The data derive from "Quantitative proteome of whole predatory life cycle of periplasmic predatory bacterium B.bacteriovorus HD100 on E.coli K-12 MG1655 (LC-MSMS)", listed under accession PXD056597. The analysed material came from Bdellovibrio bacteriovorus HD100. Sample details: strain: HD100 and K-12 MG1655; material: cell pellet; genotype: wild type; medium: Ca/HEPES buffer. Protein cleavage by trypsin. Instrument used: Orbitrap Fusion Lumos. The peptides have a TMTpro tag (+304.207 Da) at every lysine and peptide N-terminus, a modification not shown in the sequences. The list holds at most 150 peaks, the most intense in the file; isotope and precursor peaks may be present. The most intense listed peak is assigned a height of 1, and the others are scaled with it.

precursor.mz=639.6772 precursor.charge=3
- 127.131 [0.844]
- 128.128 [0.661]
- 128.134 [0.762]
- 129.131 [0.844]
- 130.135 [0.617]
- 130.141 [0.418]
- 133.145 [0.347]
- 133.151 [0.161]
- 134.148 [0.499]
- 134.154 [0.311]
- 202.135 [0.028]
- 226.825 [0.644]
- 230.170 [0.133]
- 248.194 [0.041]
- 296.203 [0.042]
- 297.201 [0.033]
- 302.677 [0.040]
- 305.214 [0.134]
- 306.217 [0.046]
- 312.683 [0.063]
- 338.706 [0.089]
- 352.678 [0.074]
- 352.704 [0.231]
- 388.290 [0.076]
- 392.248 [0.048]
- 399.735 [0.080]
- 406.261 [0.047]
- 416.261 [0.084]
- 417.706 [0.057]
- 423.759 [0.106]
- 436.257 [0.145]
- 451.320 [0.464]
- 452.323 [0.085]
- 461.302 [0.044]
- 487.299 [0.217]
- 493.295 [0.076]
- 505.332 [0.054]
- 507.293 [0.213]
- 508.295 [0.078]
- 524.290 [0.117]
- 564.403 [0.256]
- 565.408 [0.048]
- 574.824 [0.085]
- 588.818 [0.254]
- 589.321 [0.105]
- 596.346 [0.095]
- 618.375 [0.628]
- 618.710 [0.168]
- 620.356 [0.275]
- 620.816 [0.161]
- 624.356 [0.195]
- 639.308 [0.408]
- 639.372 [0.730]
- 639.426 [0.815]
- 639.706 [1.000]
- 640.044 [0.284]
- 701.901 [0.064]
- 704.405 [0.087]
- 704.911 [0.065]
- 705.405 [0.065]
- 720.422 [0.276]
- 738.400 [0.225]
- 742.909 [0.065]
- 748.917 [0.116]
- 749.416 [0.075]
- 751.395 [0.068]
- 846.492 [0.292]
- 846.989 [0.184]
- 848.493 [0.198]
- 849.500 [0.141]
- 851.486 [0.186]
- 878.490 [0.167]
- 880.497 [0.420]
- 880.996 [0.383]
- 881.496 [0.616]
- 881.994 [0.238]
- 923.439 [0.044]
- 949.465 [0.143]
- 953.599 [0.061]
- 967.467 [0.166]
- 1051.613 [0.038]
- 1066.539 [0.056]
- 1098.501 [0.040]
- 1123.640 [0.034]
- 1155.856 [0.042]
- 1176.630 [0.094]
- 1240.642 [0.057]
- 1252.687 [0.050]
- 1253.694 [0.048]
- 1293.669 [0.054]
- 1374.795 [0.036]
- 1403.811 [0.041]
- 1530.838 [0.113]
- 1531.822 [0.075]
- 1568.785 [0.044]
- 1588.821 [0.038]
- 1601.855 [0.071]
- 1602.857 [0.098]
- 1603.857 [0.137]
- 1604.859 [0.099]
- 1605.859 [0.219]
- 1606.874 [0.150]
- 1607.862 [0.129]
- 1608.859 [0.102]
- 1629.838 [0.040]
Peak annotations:
ion	m/z
reporter	127.131
reporter	128.128
reporter	128.134
reporter	129.131
reporter	130.135
reporter	130.141
reporter	133.145
reporter	133.151
reporter	134.148
reporter	134.154
tag ion	305.214
tag ion M+1	306.217
y6++	312.683
b1	406.261
y4	416.261
y5	487.299
b2	505.332
b3	620.356
y6	624.356
y7	738.400
b4	751.395
y8	851.486
b6-H2O	949.465
b6	967.467
b7	1066.539
b9	1293.669
Proposed sequence: TVDMDTVLNHALAGR (confidence 99%)
PTMs: only the fixed ones
Molecular formula: C75[13C]7H138N22[15N]2O26S
Theoretical neutral mass: 1916.0110 Da
Error: -0.7 ppm
Share of listed intensity explained: 36%
Bonds covered: 10 of 14
From protein: Uncharacterized protein (Bd2509, Q6MKA0)
Species: Bdellovibrio bacteriovorus
Observed mass: 1916.010 Da
Residues the ladder does not order: D5-T6, L12-R15